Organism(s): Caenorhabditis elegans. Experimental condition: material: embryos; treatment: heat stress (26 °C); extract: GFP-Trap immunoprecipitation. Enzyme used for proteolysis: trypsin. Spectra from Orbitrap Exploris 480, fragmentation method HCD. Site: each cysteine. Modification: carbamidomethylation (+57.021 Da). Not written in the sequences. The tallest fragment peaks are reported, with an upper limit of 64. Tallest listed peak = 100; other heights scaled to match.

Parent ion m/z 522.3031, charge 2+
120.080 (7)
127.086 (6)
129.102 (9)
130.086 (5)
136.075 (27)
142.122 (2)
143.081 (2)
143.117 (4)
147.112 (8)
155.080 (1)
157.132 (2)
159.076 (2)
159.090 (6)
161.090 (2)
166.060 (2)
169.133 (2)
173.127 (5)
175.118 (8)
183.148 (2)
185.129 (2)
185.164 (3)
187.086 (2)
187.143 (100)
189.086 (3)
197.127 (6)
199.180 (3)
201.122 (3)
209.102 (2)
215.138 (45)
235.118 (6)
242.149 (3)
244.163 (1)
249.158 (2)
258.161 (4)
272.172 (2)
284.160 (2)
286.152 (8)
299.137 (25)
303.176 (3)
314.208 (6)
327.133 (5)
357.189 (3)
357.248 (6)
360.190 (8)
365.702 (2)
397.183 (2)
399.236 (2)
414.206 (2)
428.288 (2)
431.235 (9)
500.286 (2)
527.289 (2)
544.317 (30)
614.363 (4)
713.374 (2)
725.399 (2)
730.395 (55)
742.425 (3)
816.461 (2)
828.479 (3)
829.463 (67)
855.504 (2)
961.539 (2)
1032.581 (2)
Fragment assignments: imm(W) = 159.090, y1+ = 175.118, a2+ = 187.143, b2-H2O+ = 197.127, b2+ = 215.138, int(LQ) = 242.149, y2-NH3+ = 286.152, y2+ = 303.176, b3+ = 314.208, y5-NH3++ = 357.189, y5++ = 365.702, int(IVW) = 399.236, y3-NH3+ = 414.206, y3+ = 431.235, b4+ = 500.286, y4-NH3+ = 527.289, y4+ = 544.317, y5-NH3+ = 713.374, y5+ = 730.395, y6+ = 829.463
Best match: TIVWLQQR [99%]
Formula: C48H78N14O12 | Calculated monoisotopic mass: 1042.5924 Da | Precursor error: -0.7 ppm | Explained intensity: 65% | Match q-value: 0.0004 | From protein: E3 ubiquitin-protein ligase hecd-1 (hecd-1, V6CLA2) | Residues: 2175-2182 | Species: Caenorhabditis elegans | Order taken from the database: T1-I2